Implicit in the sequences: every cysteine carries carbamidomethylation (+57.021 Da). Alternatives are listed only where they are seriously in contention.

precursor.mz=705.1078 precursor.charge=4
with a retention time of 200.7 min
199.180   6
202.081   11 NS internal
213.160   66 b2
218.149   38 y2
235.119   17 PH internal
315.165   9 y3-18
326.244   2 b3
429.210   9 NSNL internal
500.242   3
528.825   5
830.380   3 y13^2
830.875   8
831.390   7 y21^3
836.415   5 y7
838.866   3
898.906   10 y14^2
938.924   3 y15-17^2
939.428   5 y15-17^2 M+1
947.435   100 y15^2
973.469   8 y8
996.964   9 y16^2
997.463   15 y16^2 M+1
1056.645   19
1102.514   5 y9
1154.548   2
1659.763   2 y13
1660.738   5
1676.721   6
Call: VLIANSNLVPHWANWEHFNELDAK, probable, 90%
Modified residues: none | Explained intensity: 85% | Bonds covered: 10 of 23 | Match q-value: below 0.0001 | Precursor neutral mass: 2816.402 Da

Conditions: Sampled organism(s): Pseudomonas putida KT2440. The sample: strain: PaW85 (KT2440 isogenic); material: whole cells; genotype: truA deletion; medium: M9 glucose + casamino acids; time: mid-log phase. Digestion was done with trypsin. Data acquired on LTQ Orbitrap XL.